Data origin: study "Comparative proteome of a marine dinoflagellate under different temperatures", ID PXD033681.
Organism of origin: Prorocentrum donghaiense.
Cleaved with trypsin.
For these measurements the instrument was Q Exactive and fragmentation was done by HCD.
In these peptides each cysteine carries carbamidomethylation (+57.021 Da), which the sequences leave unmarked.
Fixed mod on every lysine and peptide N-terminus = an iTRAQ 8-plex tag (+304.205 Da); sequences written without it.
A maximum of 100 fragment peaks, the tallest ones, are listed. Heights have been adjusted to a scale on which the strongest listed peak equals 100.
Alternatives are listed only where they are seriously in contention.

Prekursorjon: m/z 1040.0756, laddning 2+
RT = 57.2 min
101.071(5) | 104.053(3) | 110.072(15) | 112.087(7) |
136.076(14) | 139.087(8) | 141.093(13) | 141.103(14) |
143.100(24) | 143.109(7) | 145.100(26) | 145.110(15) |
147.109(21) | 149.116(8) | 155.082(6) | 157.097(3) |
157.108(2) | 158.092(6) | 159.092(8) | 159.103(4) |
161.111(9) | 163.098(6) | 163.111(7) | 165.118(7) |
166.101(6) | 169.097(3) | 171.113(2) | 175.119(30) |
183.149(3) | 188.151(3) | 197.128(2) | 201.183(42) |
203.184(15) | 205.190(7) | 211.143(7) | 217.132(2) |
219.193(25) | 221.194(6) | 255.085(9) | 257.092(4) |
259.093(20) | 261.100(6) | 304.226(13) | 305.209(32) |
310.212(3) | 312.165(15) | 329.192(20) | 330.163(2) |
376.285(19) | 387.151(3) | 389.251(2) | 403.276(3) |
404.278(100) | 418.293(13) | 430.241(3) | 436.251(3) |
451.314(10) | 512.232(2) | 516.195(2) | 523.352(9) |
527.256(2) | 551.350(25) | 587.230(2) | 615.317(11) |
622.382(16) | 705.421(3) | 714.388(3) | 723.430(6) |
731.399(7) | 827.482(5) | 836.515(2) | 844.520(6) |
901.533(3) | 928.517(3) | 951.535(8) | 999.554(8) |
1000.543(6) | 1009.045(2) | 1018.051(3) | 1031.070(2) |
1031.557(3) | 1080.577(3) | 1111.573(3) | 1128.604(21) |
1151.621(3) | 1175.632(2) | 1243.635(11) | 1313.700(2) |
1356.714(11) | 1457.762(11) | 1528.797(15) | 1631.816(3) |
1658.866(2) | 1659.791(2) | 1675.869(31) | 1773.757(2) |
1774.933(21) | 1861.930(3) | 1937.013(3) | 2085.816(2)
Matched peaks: y_1 at 175.119, y_3 at 329.192, y_4 at 430.241, y_6 at 615.317, y_7 at 714.388, y_8 at 827.482, y_9 at 928.517, y_10 at 999.554, y_11 at 1128.604, y_12 at 1243.635, y_13 at 1356.714, y_14 at 1457.762, y_15 at 1528.797, y_16 at 1675.869, b_1 at 404.278, b_2 at 551.350, b_3 at 622.382, b_4 at 723.430, b_5 at 836.515, b_6 at 951.535, b_7 at 1080.577, b_8 at 1151.621, y_1-H2O at 157.108, y_1-NH3 at 158.092, y_3-NH3 at 312.165, y_5-NH3 at 527.256, y_11-NH3 at 1111.573, y_16-NH3 at 1658.866, b_4-H2O at 705.421, a_1 at 376.285, a_2 at 523.352, prec-H2O^2+ at 1031.070, prec-NH3^2+ at 1031.557, int. PG at 155.082, int. VA at 171.113, int. TLD at 330.163, immonium R-NH3 at 112.087
Assignment: VFATLDEATLVANTPGR - secure, 99%
PTMs: only the fixed ones
Calculated monoisotopic mass: 2078.1315 Da
Precursor error: +2.5 ppm
Matched intensity: 45%
Cleavages seen: 14 of 16
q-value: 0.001
Source protein: Activator of Hsp90 ATPase N-terminal domain-containing protein (PCOR1329_LOCUS50610, A0ABN9UQP5)
Protein positions: 376-392
Neutral mass: 2078.137 Da